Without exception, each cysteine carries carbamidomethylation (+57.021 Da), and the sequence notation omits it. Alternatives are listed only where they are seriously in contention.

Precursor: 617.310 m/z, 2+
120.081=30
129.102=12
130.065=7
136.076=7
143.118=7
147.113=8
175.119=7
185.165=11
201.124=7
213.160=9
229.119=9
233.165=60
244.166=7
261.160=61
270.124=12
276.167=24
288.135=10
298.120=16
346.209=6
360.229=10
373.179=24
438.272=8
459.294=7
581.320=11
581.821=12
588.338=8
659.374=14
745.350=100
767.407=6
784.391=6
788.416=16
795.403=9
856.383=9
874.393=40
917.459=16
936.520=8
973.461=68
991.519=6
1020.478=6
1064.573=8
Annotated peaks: 175.119 = y1 | 276.167 = y2 | 745.350 = y6 | 373.179 = y6++ | 874.393 = y7 | 973.461 = y8 | 261.160 = b2 | 360.229 = b3 | 856.383 = y7-H2O | 233.165 = a2 | 185.165 = int(LV-CO) | 201.124 = int(VE-CO) | 213.160 = int(LV) | 229.119 = int(VE) | 120.081 = imm F
Proposed sequence: FLVEPQEDTR
Confidence: near certain
Modifications: none; Theoretical neutral mass: 1232.6037 Da; Matched intensity: 67%; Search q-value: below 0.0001; Measured neutral mass: 1232.605 Da; Order not fixed by the main ion series: F1-L2, P5-D8

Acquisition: Source species: Homo sapiens. The sample: strain: HEK-293T; material: cells; genotype: Flag-CDK4 overexpression; treatment: anti-Flag immunoprecipitation; time: 48 h after transfection; extract: Flag M2-agarose pull-down, SDS-PAGE. Peptides were generated by digestion with trypsin. Tandem mass spectra were obtained on Orbitrap Fusion Lumos by means of HCD fragmentation.